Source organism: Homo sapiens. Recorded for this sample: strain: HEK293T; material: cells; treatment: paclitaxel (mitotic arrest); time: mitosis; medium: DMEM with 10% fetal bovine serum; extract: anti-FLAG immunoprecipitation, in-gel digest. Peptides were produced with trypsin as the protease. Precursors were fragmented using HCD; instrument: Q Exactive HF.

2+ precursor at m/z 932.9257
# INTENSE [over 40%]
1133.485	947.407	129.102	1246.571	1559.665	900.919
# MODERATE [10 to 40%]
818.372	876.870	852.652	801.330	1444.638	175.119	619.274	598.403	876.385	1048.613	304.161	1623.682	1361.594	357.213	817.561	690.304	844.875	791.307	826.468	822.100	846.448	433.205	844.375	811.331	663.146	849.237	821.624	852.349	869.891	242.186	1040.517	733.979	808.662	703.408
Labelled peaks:
175.12	y(1) +R
304.16	y(2) +E
433.21	y(3) +E
690.30	y(5) +QE
818.37	y(6) +Q
947.41	y(7) +E
1133.49	y(8) +W
1246.57	y(9) +L
1361.59	y(10) +D
876.39	y(13)++ +KDM[Oxidation]
242.19	b(2) +IK
357.21	b(3) +D
619.27	b(5) +M[Oxidation]D
801.33	y(6)-NH3
1444.64	y(11)-CH4SO
1559.67	y(12)-CH4SO
900.92	p-CH4SO++
Peptide matches: {"IKDM[Oxidation]DLWEQQEEER": "99%"}
Calculated monoisotopic mass: 1863.8309 Da | Error: +3.2 ppm | Explained intensity: 55% | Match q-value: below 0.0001 | Protein match: Eukaryotic translation initiation factor 3 subunit A (EIF3A, Q14152) | Position in protein: 719-732 | Species: Homo sapiens | Measured neutral mass: 1863.837 Da | Order not fixed by the main ion series: Q10-E11